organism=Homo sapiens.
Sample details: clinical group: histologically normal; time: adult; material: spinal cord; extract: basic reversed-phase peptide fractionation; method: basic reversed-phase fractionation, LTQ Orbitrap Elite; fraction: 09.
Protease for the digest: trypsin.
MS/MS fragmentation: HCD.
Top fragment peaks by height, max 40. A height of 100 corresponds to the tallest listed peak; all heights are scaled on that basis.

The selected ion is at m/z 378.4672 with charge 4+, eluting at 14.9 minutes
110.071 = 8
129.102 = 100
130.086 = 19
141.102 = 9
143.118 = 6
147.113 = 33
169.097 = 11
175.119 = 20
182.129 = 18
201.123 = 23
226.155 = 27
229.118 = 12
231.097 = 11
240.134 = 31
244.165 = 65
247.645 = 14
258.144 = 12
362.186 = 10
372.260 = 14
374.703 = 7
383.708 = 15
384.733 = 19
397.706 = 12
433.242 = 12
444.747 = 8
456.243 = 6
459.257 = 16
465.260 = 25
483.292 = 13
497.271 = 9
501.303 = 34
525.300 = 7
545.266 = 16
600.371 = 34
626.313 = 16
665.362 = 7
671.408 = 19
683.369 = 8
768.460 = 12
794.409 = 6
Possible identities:
#1 VEEKKEPAVEKPK (prob. 0.99)
Modifications: none | Formula: C67H115N17O22 | Theoretical neutral mass: 1509.8403 Da | Share of listed intensity explained: 67% | Bond coverage: 8 of 12 | Protein match: Neurofilament heavy polypeptide (NEFH, P12036) | Residues: 874-886 | Organism: Homo sapiens | Order not fixed by the main ion series: V1-E2, E3-E6
Identified fragments: y1-H2O at 129.10, y1-NH3 at 130.09, internal PA-CO at 141.10, y1 at 147.11, internal PA at 169.10, a2 at 201.12, y2-H2O at 226.16, b2 at 229.12, internal EK-H2O at 240.13, y2 at 244.17, internal EK at 258.14, y3 at 372.26, y7^2+ at 384.73, b8^2+ at 456.24, y4-H2O at 483.29, y4 at 501.30, internal PAVEK at 525.30, y5 at 600.37, y6 at 671.41, y7 at 768.46